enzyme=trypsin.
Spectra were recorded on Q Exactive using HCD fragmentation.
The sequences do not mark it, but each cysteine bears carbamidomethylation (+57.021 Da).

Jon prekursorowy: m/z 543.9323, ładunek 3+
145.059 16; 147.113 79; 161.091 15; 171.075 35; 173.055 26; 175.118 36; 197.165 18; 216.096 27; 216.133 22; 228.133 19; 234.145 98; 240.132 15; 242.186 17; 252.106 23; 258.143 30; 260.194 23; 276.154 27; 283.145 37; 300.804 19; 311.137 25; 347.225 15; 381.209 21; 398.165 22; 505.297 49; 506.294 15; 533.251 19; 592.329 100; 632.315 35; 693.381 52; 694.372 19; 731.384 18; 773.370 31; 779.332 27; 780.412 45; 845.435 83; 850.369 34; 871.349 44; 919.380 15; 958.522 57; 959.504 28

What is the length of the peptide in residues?
Its length is 17 residues.

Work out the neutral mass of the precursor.
By the relation M = (m/z − 1.00728) × 3, M is 1628.775 Da.

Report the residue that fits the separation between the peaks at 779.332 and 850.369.
Gap of 71.037 observed, consistent with residue mass 71.037 for alanine (A).

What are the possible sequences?
GDLNHQGGASTSGTSLK
Probability correct: 99%

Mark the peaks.
145.059,a2
147.113,y1
173.055,b2
216.096,internal GAS
216.133,y4-NH3++
242.186,y2-H2O
258.143,a3
260.194,y2
347.225,y3
505.297,y5
592.329,y6
693.381,y7
779.332,b8
780.412,y8
850.369,b9

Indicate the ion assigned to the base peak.
For m/z 592.329, the assignment is y6: the last 6 residues (SGTSLK), charge 1+.

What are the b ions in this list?
b2, b8 and b9.